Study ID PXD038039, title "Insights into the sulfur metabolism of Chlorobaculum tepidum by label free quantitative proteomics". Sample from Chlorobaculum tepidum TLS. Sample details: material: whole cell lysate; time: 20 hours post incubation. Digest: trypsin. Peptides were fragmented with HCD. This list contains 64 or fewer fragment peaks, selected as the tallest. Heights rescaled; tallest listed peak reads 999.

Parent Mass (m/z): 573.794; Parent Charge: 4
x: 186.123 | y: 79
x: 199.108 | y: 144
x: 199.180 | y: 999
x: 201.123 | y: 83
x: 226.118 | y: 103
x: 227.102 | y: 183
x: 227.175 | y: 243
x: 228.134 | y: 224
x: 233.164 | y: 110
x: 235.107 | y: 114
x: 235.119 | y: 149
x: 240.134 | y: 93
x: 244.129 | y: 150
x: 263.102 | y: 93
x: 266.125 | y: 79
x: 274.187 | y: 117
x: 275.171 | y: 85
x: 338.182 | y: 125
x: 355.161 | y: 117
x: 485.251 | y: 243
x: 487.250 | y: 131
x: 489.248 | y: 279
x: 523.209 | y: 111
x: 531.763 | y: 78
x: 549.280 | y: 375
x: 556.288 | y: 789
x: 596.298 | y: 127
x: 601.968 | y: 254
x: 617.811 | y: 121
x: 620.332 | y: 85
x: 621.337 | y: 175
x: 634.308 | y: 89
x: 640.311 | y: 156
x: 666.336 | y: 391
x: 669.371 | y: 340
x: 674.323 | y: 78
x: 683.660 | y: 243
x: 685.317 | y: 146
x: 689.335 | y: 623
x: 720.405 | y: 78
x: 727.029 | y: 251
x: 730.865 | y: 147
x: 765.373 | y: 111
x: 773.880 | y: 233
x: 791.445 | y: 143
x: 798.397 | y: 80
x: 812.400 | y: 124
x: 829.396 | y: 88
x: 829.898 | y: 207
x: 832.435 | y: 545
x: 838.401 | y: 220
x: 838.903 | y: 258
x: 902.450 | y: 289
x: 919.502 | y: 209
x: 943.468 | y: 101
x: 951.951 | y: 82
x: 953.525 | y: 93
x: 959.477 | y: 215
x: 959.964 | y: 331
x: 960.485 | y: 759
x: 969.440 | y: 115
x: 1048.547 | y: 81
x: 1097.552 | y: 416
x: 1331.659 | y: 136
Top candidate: LLFDKENTPHHQYIAFYR, 99%
Modifications: none
Elemental formula: C108H154N28O28
Calculated mass: 2291.1487 Da
Matched intensity: 70%
Organism: Chlorobaculum tepidum
Neutral mass: 2291.147 Da
Order not shown by the fragments: N7-T8, Y17-R18
Fragment assignments: 199.108 int(TP), 199.180 a2, 227.175 b2, 235.107 int(FD-CO), 235.119 int(PH), 244.129 int(DK), 263.102 int(FD), 266.125 int(HQ), 338.182 y2, 485.251 y3, 549.280 y8^2, 556.288 y4, 601.968 y14^3, 617.811 y9^2, 640.311 y15^3, 666.336 y10^2, 669.371 y5, 689.335 y16^3, 727.029 y17^3, 730.865 b12^2, 765.373 y12-NH3^2, 773.880 y12^2, 812.400 b13^2, 829.396 y13-H2O^2, 832.435 y6, 838.401 y13^2, 838.903 y13^2 iso1, 902.450 y14^2, 943.468 y7-NH3, 959.964 y15^2, 960.485 y7, 1097.552 y8, 1331.659 y10